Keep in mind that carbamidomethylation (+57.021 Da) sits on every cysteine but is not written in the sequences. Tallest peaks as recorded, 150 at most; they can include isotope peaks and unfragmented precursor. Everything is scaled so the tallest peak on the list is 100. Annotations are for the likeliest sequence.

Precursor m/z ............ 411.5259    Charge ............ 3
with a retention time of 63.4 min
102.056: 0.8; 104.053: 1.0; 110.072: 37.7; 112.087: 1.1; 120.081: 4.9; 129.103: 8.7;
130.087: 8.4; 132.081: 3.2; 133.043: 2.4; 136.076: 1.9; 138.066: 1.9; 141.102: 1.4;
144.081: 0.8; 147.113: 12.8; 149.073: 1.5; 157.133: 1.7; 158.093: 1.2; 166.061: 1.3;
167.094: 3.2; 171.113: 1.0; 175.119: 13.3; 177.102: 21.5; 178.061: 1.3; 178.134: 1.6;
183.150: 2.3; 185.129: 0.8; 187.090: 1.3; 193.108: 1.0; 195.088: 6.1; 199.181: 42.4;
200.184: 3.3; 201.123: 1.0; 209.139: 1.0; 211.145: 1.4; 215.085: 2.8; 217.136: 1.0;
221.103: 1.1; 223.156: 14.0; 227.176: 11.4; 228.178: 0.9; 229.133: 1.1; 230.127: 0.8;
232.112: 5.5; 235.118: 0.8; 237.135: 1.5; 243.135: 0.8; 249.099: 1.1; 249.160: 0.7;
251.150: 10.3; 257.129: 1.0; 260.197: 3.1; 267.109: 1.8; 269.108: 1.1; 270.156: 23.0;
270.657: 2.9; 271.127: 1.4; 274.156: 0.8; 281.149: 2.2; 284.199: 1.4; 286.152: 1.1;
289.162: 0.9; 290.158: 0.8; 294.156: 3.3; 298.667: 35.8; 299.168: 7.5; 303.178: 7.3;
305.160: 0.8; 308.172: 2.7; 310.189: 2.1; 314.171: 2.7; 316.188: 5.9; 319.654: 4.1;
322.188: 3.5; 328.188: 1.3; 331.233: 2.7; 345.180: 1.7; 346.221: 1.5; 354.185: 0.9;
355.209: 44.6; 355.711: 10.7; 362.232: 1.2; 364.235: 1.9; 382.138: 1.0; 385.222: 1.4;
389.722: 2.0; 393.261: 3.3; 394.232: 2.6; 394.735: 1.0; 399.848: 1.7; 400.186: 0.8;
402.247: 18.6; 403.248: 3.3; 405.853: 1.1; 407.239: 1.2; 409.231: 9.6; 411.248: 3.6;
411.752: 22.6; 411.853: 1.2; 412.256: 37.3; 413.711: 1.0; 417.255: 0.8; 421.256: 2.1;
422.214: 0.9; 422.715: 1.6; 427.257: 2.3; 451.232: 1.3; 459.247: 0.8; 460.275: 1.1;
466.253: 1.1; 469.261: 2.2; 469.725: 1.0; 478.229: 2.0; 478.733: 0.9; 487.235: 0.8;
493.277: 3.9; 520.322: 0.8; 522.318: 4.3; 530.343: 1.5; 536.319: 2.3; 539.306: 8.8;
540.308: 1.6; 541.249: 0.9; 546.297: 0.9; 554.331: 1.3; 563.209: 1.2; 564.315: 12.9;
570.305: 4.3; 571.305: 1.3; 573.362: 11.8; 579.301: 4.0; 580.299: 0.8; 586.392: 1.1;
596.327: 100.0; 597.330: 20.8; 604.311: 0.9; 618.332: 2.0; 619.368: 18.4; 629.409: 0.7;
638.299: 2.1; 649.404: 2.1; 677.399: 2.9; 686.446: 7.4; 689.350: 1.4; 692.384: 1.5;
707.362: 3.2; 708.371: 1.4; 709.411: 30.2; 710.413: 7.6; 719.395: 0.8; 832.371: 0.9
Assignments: 175.119 y1+, 322.188 y2+, 469.261 y3+, 570.305 y4+, 707.362 y5+, 354.185 y5++, 422.715 y6++, 487.235 y7++, 158.093 y1-NH3+, 305.160 y2-NH3+, 689.350 y5-H2O+, 345.180 y5-H2O++, 413.711 y6-H2O++, 478.229 y7-H2O++, 133.043 a1+, 232.112 a2+, 405.853 p-NH3+++, 102.056 imm(E), 110.072 imm(H), 112.087 imm(R-NH3), 120.081 imm(F), 478.733 y7-H2O++ 13C, 571.305 y4+ 13C, 708.371 y5+ 13C
Possible sequences: {"CVEHHTFFR": 0.80}
Observed mass: 1231.556 Da

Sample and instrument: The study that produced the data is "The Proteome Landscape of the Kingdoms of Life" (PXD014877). Proteins were subjected to digestion with trypsin. Spectra were recorded on Q Exactive using HCD fragmentation.